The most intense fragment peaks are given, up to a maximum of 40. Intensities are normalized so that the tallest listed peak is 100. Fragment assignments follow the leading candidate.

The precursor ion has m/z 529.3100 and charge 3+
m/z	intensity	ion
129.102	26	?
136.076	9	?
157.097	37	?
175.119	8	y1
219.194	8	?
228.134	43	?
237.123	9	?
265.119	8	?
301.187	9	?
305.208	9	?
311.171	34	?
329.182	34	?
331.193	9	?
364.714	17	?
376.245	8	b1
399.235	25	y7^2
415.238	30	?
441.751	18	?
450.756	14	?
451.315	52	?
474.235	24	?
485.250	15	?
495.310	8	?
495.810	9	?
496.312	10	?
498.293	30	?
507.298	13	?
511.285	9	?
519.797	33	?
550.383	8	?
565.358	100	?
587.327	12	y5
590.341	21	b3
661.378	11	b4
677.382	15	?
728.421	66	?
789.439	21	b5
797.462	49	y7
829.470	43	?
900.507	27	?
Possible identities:
  (itraq8)-AVDAQPLQVQGR (confidence 90%)
PTMs: an iTRAQ 8-plex tag on the N-terminus | Chemical formula: C61[13C]7H116N21[15N]O21 | Calculated mass: 1584.8891 Da | Intensity explained: 17% | Cleavages seen: 6 of 11 | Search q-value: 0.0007 | Precursor neutral mass: 1584.908 Da | Order taken from the database: V2-D3, P6-L7, Q8-G11

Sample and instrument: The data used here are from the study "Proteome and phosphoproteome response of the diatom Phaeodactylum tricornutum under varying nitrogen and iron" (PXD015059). In terms of species, the sample is from Phaeodactylum tricornutum. Experimental condition: material: cells. The proteins were cleaved with trypsin. Measurements were performed with LTQ Orbitrap Velos as the instrument.